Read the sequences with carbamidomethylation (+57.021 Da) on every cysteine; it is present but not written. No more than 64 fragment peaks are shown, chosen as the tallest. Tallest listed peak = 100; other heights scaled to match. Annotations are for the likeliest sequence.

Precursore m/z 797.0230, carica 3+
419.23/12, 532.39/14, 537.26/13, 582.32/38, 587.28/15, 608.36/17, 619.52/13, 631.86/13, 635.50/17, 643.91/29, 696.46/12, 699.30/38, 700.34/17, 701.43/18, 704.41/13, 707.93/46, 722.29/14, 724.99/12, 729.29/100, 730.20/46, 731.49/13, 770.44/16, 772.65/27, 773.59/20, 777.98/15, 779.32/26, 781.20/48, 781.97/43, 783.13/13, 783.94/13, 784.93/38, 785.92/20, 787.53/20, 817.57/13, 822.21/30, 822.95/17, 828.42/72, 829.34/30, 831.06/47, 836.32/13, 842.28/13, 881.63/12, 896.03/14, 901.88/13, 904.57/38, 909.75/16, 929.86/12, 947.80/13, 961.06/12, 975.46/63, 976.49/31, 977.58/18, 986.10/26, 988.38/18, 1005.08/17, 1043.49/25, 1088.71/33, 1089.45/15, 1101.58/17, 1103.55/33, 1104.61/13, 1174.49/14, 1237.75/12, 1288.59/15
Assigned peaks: y3 +DER at 419.23; y4 +Y at 582.32; y5 +F at 729.29; y6 +V at 828.42; y7 +F at 975.46; y8 +Q at 1103.55; y9 +A at 1174.49; y10 +N at 1288.59; y11²⁺ +L at 701.43; b8 at 988.38; b9 +L at 1101.58; b10²⁺ +N at 608.36; b11²⁺ +A at 643.91; b12²⁺ +Q at 707.93; b13²⁺ +F at 781.20; b14²⁺ +V at 831.06; b15²⁺ +F at 904.57; b16²⁺ +Y at 986.10; b17²⁺ +D at 1043.49; y5 13C at 730.20; y6 13C at 829.34; y7 13C at 976.49; y8 13C at 1104.61
Proposed peptide: FDHNDPDFLNAQFVFYDER, probability 0.99
Modifications: none
Calculated mass: 2388.0447 Da
Error: +1.0 ppm
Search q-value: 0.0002
Organism: Ceratopteris richardii
Order taken from the database: F1-F8, E18-R19

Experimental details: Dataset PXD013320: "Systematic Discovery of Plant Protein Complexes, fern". Sample from Ceratopteris richardii. Sample conditions: run type: fraction series; material: frond extract; extract: native extract, size exclusion chromatography. Proteolysis was carried out with trypsin. Instrument: Orbitrap Fusion. The fragment scans are low resolution (about ±0.5 m/z).